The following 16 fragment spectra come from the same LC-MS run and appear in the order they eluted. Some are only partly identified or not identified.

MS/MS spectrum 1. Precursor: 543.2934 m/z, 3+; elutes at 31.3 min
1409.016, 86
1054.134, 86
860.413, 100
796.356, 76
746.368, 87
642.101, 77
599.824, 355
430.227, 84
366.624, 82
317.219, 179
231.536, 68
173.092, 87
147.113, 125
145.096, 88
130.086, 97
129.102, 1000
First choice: ATKEPIKNEANN[Deamidated]GLK
Confidence in the match: strong, 85%
Modifications: deamidation on N12
Molecular formula: C69H118N20O25
Bond coverage: 6 of 14
Peak labels: 129.102 -> y1-H2O | 130.086 -> y1-NH3 | 145.096 -> a2 | 147.113 -> y1 | 173.092 -> b2 | 317.219 -> y3 | 430.227 -> b4 | 599.824 -> y11++ | 746.368 -> y7 | 860.413 -> y8

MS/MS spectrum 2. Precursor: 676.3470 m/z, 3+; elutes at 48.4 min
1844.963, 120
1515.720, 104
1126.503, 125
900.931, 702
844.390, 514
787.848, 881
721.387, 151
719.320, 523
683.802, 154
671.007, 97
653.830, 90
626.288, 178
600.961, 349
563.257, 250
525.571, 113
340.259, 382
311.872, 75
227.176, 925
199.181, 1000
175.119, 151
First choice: ILILHADHEQNASTSTVR and a sodium ion in place of a proton (+21.982 Da), position not fixed by the fragments
Confidence in the match: weak, 40%
Peak labels: 175.119 -> y1 | 199.181 -> a2 | 227.176 -> b2 | 340.259 -> b3 | 600.961 -> y16+++ | 626.288 -> y11++ | 653.830 -> b11++ | 683.802 -> y12++ | 719.320 -> y13++ | 721.387 -> y7 | 787.848 -> y14++ | 844.390 -> y15++ | 900.931 -> y16++

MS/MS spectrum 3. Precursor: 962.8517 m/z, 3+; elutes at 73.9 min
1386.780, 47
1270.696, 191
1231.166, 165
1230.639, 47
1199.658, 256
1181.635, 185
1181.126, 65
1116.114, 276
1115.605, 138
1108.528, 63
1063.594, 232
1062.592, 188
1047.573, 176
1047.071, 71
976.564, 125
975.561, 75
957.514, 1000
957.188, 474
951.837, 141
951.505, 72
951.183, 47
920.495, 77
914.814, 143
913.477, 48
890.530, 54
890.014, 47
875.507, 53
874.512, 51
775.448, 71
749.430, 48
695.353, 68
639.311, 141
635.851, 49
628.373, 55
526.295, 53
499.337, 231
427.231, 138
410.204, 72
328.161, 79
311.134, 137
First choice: none found

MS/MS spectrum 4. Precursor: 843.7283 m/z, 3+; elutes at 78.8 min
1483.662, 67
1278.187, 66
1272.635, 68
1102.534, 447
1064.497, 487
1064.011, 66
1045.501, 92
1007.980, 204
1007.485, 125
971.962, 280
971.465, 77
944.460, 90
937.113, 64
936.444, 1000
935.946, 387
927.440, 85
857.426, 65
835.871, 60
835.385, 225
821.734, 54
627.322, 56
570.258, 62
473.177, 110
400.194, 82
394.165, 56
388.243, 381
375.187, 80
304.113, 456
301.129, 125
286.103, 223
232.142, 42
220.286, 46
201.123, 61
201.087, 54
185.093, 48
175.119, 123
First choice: TSDVNAAPGYQNFVGFETGAN[Deamidated]GRR
Confidence in the match: strong, 90%
Modifications: deamidation on N21
Molecular formula: C108H161N33O38
Bond coverage: 6 of 23
Peak labels: 175.119 -> y1 | 286.103 -> b3-H2O | 304.113 -> b3 | 388.243 -> y3 | 400.194 -> internal AN[Deamidated]GR | 570.258 -> b6-H2O | 927.440 -> y17-NH3++ | 935.946 -> y17++ | 971.465 -> y18++ | 1064.011 -> y20++

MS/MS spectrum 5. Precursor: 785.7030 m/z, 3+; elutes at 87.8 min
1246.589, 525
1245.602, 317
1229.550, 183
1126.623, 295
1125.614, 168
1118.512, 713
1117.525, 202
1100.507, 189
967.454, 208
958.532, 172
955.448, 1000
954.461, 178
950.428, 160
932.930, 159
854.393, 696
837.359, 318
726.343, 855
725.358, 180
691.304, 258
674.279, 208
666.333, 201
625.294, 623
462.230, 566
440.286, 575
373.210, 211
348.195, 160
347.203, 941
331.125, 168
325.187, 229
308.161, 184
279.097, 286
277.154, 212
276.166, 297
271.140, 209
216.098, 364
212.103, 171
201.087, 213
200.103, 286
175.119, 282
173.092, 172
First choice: YDANNIYLAAQYTQTYN[Deamidated]ATR
Confidence in the match: very strong, 98%
Modifications: deamidation on N17
Molecular formula: C104H151N27O36
Bond coverage: 12 of 19
Peak labels: 173.092 -> internal AT | 175.119 -> y1 | 200.103 -> internal AQ | 271.140 -> internal AAQ | 276.166 -> y2 | 277.154 -> internal IY | 279.097 -> b2 | 347.203 -> y3 | 462.230 -> y4 | 625.294 -> y5 | 674.279 -> b6-NH3 | 691.304 -> b6 | 726.343 -> y6 | 854.393 -> y7 | 950.428 -> b8-NH3 | 955.448 -> y8 | 967.454 -> b8 | 1100.507 -> y9-H2O | 1118.512 -> y9 | 1229.550 -> y10-NH3

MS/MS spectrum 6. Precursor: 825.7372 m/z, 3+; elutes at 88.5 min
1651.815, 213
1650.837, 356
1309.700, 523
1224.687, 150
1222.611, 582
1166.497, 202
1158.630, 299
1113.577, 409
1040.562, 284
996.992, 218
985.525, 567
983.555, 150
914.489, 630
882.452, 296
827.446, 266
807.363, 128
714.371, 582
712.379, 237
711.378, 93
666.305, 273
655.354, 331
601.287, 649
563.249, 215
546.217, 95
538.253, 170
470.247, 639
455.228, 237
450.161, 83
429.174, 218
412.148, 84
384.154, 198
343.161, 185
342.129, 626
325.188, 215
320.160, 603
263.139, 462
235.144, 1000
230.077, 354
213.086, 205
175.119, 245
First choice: VYGYNN[Deamidated]IPDEPVQASLIMGTHR
Confidence in the match: weak, 60%
Other possibilities: VYGYN[Deamidated]NIPDEPVQASLIMGTHR [weak, 40%]
Too few site-determining ions to place the modification firmly.
Peak labels under the best match: 175.119 -> y1 | 213.086 -> internal PD | 230.077 -> internal NN[Deamidated] | 235.144 -> a2 | 263.139 -> b2 | 320.160 -> b3 | 325.188 -> internal PVQ | 342.129 -> internal PDE | 343.161 -> internal NN[Deamidated]I | 384.154 -> internal YGY | 450.161 -> internal GYNN[Deamidated] | 470.247 -> y4 | 538.253 -> internal PDEPV | 601.287 -> y5 | 655.354 -> y12++ | 666.305 -> internal PDEPVQ | 714.371 -> y6 | 807.363 -> b7-H2O | 882.452 -> y16++ | 914.489 -> y8 | 985.525 -> y9 | 996.992 -> y18++ | 1113.577 -> y10 | 1166.497 -> b10 | 1309.700 -> y12 | 1650.837 -> y15

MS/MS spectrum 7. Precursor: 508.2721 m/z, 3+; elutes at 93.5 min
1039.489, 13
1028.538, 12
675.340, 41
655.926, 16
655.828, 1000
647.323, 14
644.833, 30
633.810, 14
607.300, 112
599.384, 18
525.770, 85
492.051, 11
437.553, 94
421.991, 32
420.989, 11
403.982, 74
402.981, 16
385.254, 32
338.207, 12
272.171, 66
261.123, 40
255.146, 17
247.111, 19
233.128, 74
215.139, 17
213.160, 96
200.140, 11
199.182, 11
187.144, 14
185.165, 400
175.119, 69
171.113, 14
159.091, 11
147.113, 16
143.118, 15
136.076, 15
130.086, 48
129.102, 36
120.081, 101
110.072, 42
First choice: VIPYWNETILPR, carrying a sodium ion in place of a proton (+21.982 Da) at an undetermined site
Confidence in the match: strong, 90%
Peak labels: 136.076 -> imm(Y) | 159.091 -> imm(W) | 175.119 -> y1 | 185.165 -> a2 | 187.144 -> internal TI-CO | 213.160 -> b2 | 215.139 -> internal TI | 233.128 -> internal PY-CO | 255.146 -> y2-NH3 | 261.123 -> internal PY | 272.171 -> y2 | 385.254 -> y3 | 437.553 -> y10+++ | 525.770 -> y8++ | 599.384 -> y5 | 607.300 -> y9++ | 647.323 -> y10-NH3++ | 655.828 -> y10++

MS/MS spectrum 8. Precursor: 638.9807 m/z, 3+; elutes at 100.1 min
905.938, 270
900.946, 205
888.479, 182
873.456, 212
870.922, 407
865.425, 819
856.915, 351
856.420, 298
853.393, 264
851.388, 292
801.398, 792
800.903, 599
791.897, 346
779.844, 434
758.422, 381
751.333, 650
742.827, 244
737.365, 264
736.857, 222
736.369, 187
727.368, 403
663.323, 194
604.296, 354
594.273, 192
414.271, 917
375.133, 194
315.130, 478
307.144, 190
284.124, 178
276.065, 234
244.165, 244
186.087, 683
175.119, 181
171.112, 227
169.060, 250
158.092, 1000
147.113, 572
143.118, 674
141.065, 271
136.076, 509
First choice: NAEFLQAYGVAIADGPLK with a calcium ion in place of two protons (+37.947 Da) (unlocalised)
Confidence in the match: weak, 40%
Peak labels: 136.076 -> imm(Y) | 143.118 -> internal VA-CO | 147.113 -> y1 | 158.092 -> a2 | 169.060 -> b2-NH3 | 171.112 -> internal VA | 186.087 -> b2 | 284.124 -> y5++ | 315.130 -> b3 | 414.271 -> y4 | 727.368 -> y14++ | 791.897 -> y15-H2O++ | 800.903 -> y15++ | 801.398 -> y15++ iso1 | 856.420 -> y16-H2O++ | 856.915 -> y16-NH3++ | 865.425 -> y16++ | 900.946 -> y17++

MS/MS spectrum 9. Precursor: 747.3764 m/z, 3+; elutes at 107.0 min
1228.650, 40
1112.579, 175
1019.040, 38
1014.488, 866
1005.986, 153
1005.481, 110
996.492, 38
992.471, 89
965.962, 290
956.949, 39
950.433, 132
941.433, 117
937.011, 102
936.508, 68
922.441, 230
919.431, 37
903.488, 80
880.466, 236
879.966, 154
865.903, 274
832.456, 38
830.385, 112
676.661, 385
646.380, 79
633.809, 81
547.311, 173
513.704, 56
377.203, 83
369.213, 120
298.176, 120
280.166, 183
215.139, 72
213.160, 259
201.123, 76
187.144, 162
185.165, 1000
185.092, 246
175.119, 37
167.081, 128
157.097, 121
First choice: VIPSIAYTEPEVAWVGLTEK + a calcium ion in place of two protons (+37.947 Da) (site open)
Confidence in the match: strong, 90%
Peak labels: 157.097 -> internal VG | 167.081 -> internal PS-H2O | 185.092 -> internal PS | 185.165 -> a2 | 187.144 -> internal LT-CO | 201.123 -> internal SI | 213.160 -> b2 | 215.139 -> internal LT | 280.166 -> internal IPS-H2O | 298.176 -> internal IPS | 369.213 -> internal PSIA | 377.203 -> y3 | 547.311 -> y5 | 633.809 -> y11++ | 646.380 -> y6 | 676.661 -> y18+++ | 830.385 -> y14++ | 832.456 -> y7 | 865.903 -> y15++ | 903.488 -> y8 | 922.441 -> y16++ | 956.949 -> y17-H2O++ | 965.962 -> y17++ | 1005.481 -> y18-H2O++ | 1005.986 -> y18-NH3++ | 1014.488 -> y18++

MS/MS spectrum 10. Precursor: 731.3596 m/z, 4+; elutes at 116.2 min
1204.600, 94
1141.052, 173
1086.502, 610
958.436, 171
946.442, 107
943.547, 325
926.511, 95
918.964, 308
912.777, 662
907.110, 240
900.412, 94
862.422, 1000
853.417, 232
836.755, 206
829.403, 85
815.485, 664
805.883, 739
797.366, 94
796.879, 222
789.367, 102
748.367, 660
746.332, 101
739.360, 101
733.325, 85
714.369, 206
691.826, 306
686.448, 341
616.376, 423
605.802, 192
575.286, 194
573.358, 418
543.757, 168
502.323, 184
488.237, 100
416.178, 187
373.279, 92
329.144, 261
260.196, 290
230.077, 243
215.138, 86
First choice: SVNDVKADEQILDIGDASAQELAEILK with a calcium ion in place of two protons (+37.947 Da) (unlocalised)
Confidence in the match: strong, 90%
Peak labels: 230.077 -> internal ND | 260.196 -> y2 | 329.144 -> internal VND | 373.279 -> y3 | 416.178 -> b4 | 502.323 -> y4 | 543.757 -> b10++ | 573.358 -> y5 | 686.448 -> y6 | 691.826 -> y13++ | 714.369 -> b7 | 739.360 -> y14-H2O++ | 748.367 -> y14++ | 796.879 -> y15-H2O++ | 797.366 -> y15-NH3++ | 805.883 -> y15++ | 815.485 -> y7 | 829.403 -> b8 | 853.417 -> y16-H2O++ | 862.422 -> y16++ | 912.777 -> y25+++ | 918.964 -> y17++ | 926.511 -> y8-NH3 | 943.547 -> y8 | 958.436 -> b9 | 1086.502 -> b10 | 1204.600 -> y22++

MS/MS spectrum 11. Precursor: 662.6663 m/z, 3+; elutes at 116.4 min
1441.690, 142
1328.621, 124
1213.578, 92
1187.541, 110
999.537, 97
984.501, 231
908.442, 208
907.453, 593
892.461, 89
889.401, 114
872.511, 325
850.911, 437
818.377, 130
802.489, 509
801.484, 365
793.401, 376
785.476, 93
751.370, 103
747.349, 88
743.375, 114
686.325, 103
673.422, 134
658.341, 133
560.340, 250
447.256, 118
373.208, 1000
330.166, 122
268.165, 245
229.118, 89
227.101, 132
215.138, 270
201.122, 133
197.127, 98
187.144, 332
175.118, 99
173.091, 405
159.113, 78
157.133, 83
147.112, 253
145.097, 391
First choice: no reliable match

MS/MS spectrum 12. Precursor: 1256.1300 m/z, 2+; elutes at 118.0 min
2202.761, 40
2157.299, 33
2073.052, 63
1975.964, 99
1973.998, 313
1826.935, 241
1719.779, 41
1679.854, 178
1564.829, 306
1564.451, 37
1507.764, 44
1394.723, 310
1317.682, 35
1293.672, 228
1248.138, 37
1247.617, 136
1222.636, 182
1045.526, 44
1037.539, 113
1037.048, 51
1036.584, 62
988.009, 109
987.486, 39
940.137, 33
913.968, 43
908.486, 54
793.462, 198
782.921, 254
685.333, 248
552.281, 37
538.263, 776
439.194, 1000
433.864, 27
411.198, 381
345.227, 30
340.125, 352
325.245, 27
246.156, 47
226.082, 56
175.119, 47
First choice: GN[Ammonia-loss]ANVVFFDGITAGEKDFSTLVAR
Confidence in the match: moderate, 65%
Other possibilities: GNAN[Ammonia-loss]VVFFDGITAGEKDFSTLVAR [very weak, 5%]
Too few site-determining ions to place the modification firmly.
Peak labels under the best match: 175.119 -> y1 | 226.082 -> b3 | 246.156 -> y2 | 340.125 -> b4 | 345.227 -> y3 | 411.198 -> a5 | 439.194 -> b5 | 538.263 -> b6 | 685.333 -> b7 | 782.921 -> y15++ | 793.462 -> y7 | 908.486 -> y8 | 913.968 -> y17++ | 987.486 -> y18++ | 1036.584 -> y9 | 1037.048 -> y19++ | 1222.636 -> y11 | 1247.617 -> prec-NH3++ | 1293.672 -> y12 | 1394.723 -> y13 | 1564.829 -> y15 | 1679.854 -> y16 | 1826.935 -> y17 | 1973.998 -> y18 | 2073.052 -> y19

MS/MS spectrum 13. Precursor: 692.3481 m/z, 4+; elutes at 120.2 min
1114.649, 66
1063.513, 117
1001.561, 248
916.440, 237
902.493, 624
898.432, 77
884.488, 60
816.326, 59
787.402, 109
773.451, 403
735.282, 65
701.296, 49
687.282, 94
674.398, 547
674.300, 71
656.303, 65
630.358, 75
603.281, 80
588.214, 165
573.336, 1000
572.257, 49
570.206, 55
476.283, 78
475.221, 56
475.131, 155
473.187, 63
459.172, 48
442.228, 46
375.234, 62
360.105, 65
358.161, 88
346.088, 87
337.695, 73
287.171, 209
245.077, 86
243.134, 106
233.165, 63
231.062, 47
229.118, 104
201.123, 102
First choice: MTLEQALEFIDDDELVEVTPTSIR with an M+2 precursor
Confidence in the match: very strong, 99%
Modifications: none
Molecular formula: C120H194N28O44S
Bond coverage: 13 of 23
Peak labels: 201.123 -> internal VT | 229.118 -> internal ID | 231.062 -> internal DD | 243.134 -> internal LE | 245.077 -> internal DE | 287.171 -> y5++ | 337.695 -> y6++ | 346.088 -> internal DDD | 358.161 -> internal DEL | 360.105 -> internal DDE | 375.234 -> y3 | 442.228 -> internal LEQA | 459.172 -> internal IDDD | 473.187 -> internal DDEL | 475.131 -> internal DDDE | 475.221 -> b4 | 476.283 -> y4 | 573.336 -> y5 | 603.281 -> b5 | 656.303 -> b6-H2O | 773.451 -> y7 | 787.402 -> b7 | 884.488 -> y8-H2O | 898.432 -> b8-H2O | 902.493 -> y8 | 916.440 -> b8 | 1001.561 -> y9 | 1063.513 -> b9 | 1114.649 -> y10

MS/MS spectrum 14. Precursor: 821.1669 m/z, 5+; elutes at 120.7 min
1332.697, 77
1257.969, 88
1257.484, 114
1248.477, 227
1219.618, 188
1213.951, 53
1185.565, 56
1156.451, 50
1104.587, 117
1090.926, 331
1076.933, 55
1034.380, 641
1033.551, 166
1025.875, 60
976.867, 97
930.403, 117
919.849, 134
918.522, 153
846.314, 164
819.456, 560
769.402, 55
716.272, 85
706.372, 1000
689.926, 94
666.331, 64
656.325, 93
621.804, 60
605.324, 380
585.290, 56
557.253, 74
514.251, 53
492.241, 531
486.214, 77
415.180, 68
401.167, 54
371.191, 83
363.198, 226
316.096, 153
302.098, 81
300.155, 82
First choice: DDTQIHTHMC[Carbamidomethyl]YC[Carbamidomethyl]EFNDIMDSIAALDADVITIETSR with an M+1 precursor
Confidence in the match: very strong, 99%
Modifications: carbamidomethylation on C10 and carbamidomethylation on C12
Molecular formula: C171H266N46O63S4
Bond coverage: 18 of 34
Peak labels: 300.155 -> internal ALD | 302.098 -> internal DAD | 363.198 -> y3 | 371.191 -> internal AALD | 401.167 -> internal DADV | 415.180 -> internal LDAD | 492.241 -> y4 | 605.324 -> y5 | 689.926 -> b16+++ | 706.372 -> y6 | 819.456 -> y7 | 846.314 -> b13++ | 918.522 -> y8 | 919.849 -> b14++ | 930.403 -> b8-H2O | 976.867 -> b15++ | 1025.875 -> b16-NH3++ | 1033.551 -> y9 | 1034.380 -> b16++ | 1090.926 -> b17++ | 1104.587 -> y10 | 1156.451 -> b18++ | 1213.951 -> b19++ | 1219.618 -> y11 | 1248.477 -> b20-H2O++ | 1257.484 -> b20++ | 1332.697 -> y12

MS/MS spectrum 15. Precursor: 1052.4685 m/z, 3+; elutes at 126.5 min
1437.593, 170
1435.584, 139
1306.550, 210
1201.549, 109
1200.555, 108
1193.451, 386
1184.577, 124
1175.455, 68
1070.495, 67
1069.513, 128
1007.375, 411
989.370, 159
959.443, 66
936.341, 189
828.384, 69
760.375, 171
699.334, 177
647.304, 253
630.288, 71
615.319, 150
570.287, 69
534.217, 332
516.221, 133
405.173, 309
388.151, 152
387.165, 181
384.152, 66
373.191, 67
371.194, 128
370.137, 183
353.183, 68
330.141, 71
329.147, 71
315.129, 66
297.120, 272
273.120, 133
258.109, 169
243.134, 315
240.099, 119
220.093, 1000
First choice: SGLEEC[Carbamidomethyl]EMAWLEAQEQLEQMLLEGQSN with an M+3 precursor
Confidence in the match: strong, 90%
Modifications: carbamidomethylation on C6
Molecular formula: C131H206N34O50S3
Bond coverage: 11 of 26
Peak labels: 220.093 -> y2 | 240.099 -> internal QE-H2O | 243.134 -> internal LE | 258.109 -> internal QE | 273.120 -> internal GQS | 297.120 -> internal EGQ-H2O | 315.129 -> internal EGQ | 329.147 -> internal EAQ | 330.141 -> y3-H2O | 353.183 -> internal EQL-H2O | 371.194 -> internal EQL | 373.191 -> internal QML | 387.165 -> y4-H2O | 388.151 -> y4-NH3 | 405.173 -> y4 | 516.221 -> b5 | 534.217 -> y5 | 647.304 -> y6 | 760.375 -> y7 | 936.341 -> b8 | 989.370 -> b9-H2O | 1007.375 -> b9 | 1175.455 -> b10-H2O | 1193.451 -> b10 | 1306.550 -> b11 | 1435.584 -> b12

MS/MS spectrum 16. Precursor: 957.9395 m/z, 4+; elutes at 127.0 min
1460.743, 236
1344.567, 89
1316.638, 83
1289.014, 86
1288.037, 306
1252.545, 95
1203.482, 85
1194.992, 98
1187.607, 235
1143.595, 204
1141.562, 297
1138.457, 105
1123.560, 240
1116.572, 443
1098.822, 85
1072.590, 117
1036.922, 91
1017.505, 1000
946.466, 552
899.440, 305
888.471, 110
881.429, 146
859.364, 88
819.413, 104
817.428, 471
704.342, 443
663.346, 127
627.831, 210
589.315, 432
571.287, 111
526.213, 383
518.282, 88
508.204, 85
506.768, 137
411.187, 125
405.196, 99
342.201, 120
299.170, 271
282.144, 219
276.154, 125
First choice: QGLEDVSGLLELAVEADDEETFNEAVAELDALEEK with a calcium ion in place of two protons (+37.947 Da); the site is not settled
Confidence in the match: strong, 90%
Peak labels: 276.154 -> y2 | 282.144 -> b3-NH3 | 299.170 -> b3 | 405.196 -> y3 | 411.187 -> b4-NH3 | 518.282 -> y4 | 526.213 -> b5-NH3 | 589.315 -> y5 | 704.342 -> y6 | 817.428 -> y7 | 881.429 -> b9-H2O | 899.440 -> b9 | 946.466 -> y8 | 1017.505 -> y9 | 1116.572 -> y10 | 1123.560 -> b11-H2O | 1138.457 -> y20++ | 1141.562 -> b11 | 1187.607 -> y11 | 1288.037 -> y23++ | 1316.638 -> y12 | 1344.567 -> y24++

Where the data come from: The sample originates from Escherichia coli. Cleaved with trypsin. MS2 spectra: HCD, acquired on Q Exactive Plus.